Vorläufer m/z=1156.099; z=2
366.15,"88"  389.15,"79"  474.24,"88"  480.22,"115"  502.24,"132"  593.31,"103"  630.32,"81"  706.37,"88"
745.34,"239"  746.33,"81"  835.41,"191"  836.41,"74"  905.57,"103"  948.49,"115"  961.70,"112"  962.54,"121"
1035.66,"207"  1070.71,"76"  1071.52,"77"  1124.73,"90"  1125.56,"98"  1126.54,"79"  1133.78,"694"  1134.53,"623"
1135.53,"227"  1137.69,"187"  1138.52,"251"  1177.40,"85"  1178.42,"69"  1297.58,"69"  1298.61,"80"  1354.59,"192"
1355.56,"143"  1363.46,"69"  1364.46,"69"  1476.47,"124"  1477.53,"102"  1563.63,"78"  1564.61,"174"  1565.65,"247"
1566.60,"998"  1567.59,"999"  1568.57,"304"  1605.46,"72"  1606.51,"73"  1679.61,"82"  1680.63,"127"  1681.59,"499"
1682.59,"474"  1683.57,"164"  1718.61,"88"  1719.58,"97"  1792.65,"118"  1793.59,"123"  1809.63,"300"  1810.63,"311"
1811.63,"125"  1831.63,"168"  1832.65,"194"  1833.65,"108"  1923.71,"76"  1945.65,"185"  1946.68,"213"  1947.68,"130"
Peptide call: GLAFIQDPDGYWIEILNPNK(+8.01) 99%
Mods: a heavy SILAC label on K20
Cleavages seen: 15 of 19
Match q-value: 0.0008
Source protein: Lactoylglutathione lyase (GLO1, Q04760)
Residues: 160-179
Taxon: Homo sapiens
Precursor neutral mass: 2310.183 Da
Fragment ions: y3 at 366.15; b4 at 389.15; a5 at 474.24; y4 at 480.22; b5 at 502.24; y5 at 593.31; b6 at 630.32; y6 at 706.37; b7 at 745.34; b7 13C at 746.33; y7 at 835.41; y7 13C at 836.41; y15²⁺ at 905.57; y8 at 948.49; y16²⁺ at 961.70; y17²⁺ at 1035.66; y18²⁺ at 1071.52; y9 at 1134.53; y9 13C at 1135.53; b11 at 1177.40; b11 13C at 1178.42; y10 at 1297.58; y11 at 1354.59; y11 13C at 1355.56; b12 at 1363.46; b12 13C at 1364.46; b13 at 1476.47; b13 13C at 1477.53; y13 at 1566.60; y13 13C at 1567.59; b14 at 1605.46; b14 13C at 1606.51; y14 at 1681.59; y14 13C at 1682.59; b15 at 1718.61; b15 13C at 1719.58; y15-NH3 at 1792.65; y15-NH3 13C at 1793.59; y15 at 1809.63; y15 13C at 1810.63; b16 at 1831.63; b16 13C at 1832.65; b17 at 1945.65; b17 13C at 1946.68

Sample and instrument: Organism of origin: Homo sapiens. The study searches for cellular proteins that bind the interferon-induced antiviral protein MX2 in human 293T cells. Tagged MX2, MX1, the MX2 R11-13A mutant, GFP or GFP fused to the MX2 amino-terminal domain, or empty vector were over-expressed in cells labelled by 3-plex SILAC, affinity purified, pooled and compared by binding protein ratios. The sample: strain: 293T; material: cell lysate; extract: streptavidin affinity purification. The sample was digested using trypsin. MS instrument: LTQ Orbitrap Velos. MS2 resolution: low (0.5 m/z tolerance).